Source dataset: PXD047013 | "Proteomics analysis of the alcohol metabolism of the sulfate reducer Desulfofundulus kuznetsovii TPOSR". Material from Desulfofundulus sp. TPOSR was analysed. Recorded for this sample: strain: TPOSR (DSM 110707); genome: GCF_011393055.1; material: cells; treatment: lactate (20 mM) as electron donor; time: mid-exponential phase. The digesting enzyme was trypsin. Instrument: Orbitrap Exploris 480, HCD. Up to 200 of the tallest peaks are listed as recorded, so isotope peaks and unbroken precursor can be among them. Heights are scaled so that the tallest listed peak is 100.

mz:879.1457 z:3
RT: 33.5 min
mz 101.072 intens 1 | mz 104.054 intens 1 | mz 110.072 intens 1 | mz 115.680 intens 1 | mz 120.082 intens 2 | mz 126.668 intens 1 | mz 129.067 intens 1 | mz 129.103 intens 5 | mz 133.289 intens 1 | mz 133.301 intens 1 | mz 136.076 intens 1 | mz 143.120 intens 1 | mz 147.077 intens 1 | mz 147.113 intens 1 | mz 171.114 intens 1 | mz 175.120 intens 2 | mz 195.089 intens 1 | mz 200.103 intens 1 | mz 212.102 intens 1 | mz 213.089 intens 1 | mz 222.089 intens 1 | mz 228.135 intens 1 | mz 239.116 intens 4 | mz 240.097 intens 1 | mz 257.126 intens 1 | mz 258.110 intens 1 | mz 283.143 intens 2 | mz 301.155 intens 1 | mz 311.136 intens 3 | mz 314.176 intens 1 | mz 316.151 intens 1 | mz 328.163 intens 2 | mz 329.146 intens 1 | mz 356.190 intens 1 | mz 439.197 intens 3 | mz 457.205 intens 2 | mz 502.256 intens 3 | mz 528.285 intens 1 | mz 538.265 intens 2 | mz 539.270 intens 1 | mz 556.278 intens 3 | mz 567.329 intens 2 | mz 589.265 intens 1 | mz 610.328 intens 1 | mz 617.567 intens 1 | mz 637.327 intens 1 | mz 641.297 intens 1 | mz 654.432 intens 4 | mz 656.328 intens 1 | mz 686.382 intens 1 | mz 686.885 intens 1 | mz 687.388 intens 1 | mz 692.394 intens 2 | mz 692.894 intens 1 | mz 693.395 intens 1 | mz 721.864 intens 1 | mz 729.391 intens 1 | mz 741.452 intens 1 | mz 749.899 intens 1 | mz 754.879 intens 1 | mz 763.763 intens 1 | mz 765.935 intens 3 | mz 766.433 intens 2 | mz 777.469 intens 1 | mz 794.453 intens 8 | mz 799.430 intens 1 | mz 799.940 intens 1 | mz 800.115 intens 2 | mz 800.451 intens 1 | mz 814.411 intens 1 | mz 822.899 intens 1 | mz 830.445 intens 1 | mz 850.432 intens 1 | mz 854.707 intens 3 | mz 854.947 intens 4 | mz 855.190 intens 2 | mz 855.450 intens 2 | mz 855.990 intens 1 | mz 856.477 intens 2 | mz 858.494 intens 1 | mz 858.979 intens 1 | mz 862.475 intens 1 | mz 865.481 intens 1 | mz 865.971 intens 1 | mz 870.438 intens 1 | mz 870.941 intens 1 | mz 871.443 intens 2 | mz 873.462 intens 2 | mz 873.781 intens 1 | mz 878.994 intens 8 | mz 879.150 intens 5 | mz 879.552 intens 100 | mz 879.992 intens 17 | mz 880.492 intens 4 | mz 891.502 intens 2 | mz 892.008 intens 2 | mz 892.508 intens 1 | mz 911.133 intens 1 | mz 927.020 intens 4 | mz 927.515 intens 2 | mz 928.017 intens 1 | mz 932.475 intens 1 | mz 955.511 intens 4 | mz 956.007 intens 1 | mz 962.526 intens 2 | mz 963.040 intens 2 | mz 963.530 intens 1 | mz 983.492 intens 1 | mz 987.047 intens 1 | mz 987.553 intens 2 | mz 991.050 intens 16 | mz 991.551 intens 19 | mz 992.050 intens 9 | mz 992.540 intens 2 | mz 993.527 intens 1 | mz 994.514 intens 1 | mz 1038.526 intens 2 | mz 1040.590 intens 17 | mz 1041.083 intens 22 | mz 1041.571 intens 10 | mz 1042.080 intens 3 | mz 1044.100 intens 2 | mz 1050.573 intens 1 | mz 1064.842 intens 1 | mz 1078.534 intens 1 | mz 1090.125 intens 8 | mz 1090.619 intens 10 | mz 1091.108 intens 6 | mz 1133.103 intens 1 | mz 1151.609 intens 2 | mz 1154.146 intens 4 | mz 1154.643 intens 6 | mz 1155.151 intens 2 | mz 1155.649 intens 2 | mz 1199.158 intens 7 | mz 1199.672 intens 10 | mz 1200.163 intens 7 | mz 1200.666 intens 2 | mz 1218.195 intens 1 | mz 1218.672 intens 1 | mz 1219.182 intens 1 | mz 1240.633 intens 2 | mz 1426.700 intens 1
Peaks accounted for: 175.120 is y1+; 654.432 is y6+; 692.394 is y13++; 749.899 is y14++; 799.430 is y15++; 855.990 is y16++; 891.502 is y17++; 927.020 is y18++; 962.526 is y19++; 991.050 is y20++; 1040.590 is y21++; 1090.125 is y22++; 1154.146 is y23++; 1218.195 is y25++; 258.110 is b3+; 329.146 is b4+; 457.205 is b5+; 556.278 is b6+; 240.097 is b3-H2O+; 311.136 is b4-H2O+; 439.197 is b5-H2O+; 538.265 is b6-H2O+; 637.327 is b7-H2O+; 301.155 is a4+; 873.462 is precursor-NH3+++; 879.150 is precursor+++; 200.103 is internal-AGA; 228.135 is internal-VGA; 257.126 is internal-GAQ; 316.151 is internal-TVD; 328.163 is internal-AGAQ; 101.072 is immonium Q; 539.270 is b6-H2O+ isotope; 692.894 is y13++ isotope; 693.395 is y13++ 2nd isotope; 892.008 is y17++ isotope; 892.508 is y17++ 2nd isotope; 927.515 is y18++ isotope; 928.017 is y18++ 2nd isotope; 991.551 is y20++ isotope; 992.050 is y20++ 2nd isotope; 1041.083 is y21++ isotope; 1090.619 is y22++ isotope; 1154.643 is y23++ isotope; 1155.151 is y23++ 2nd isotope; 1155.649 is y23++ 3rd isotope
Best hit: EAGAQVVGAAALVDRSNGTVDLGVPLR
Estimated confidence: very strong
Modified residues: none; Precursor error: +2.4 ppm; Explained intensity: 37%; Cleavages seen: 15 of 26; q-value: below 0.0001; Measured neutral mass: 2634.415 Da